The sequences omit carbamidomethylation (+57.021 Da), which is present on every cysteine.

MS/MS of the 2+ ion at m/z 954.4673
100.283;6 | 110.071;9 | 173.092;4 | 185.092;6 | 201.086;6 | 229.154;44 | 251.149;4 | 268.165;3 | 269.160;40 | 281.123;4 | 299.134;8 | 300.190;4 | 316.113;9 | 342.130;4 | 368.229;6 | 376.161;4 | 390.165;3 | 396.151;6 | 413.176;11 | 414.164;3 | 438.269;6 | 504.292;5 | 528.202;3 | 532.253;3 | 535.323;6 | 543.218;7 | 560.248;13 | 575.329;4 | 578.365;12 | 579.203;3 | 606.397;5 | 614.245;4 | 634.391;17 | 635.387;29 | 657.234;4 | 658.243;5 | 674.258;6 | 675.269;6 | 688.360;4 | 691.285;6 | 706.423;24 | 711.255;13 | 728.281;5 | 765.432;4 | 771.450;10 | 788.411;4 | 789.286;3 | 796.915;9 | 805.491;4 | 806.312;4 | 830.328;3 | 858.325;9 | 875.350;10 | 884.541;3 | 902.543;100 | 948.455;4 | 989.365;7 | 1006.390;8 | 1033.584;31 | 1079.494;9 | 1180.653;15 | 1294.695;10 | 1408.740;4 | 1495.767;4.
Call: AEDPSNNFMPVAGPLVHL
Confidence: high, 99%
Modifications: none; Monoisotopic mass: 1906.9247 Da; Precursor error: -2.5 ppm; Share of listed intensity explained: 70%; Bond coverage: 14 of 17; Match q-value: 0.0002; Neutral mass: 1906.920 Da; Order taken from the database: A1-E2, P14-L15, H17-L18
Fragment ions:
269.160: y2
368.229: y3
578.365: y5
635.387: y6
706.423: y7
805.491: y8
902.543: y9
1033.584: y10
1180.653: y11
1294.695: y12
1408.740: y13
1495.767: y14
796.915: y15²⁺
201.086: b2
316.113: b3
614.245: b6
728.281: b7
875.350: b8
1006.390: b9
251.149: y2-H2O
711.255: b7-NH3
858.325: b8-NH3
989.365: b9-NH3
173.092: a2
185.092: internal PS
268.165: internal PVA
281.123: internal PSN-H2O
299.134: internal PSN
342.130: internal EDP
376.161: internal NNF
413.176: internal PSNN
414.164: internal DPSN
535.323: internal PVAGPL
560.248: internal PSNNF
691.285: internal PSNNFM
110.071: imm H

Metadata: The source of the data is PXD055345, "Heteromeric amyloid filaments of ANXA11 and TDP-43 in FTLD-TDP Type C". The sample originates from Homo sapiens. Sample conditions: material: prefrontal cortex, sarkosyl-insoluble filament extract; clinical group: FTLD-TDP type C; extract: sarkosyl-insoluble, chymotrypsin digest; fraction: 1. Enzymatic digestion was performed using chymotrypsin. Setup: Q Exactive Plus, HCD.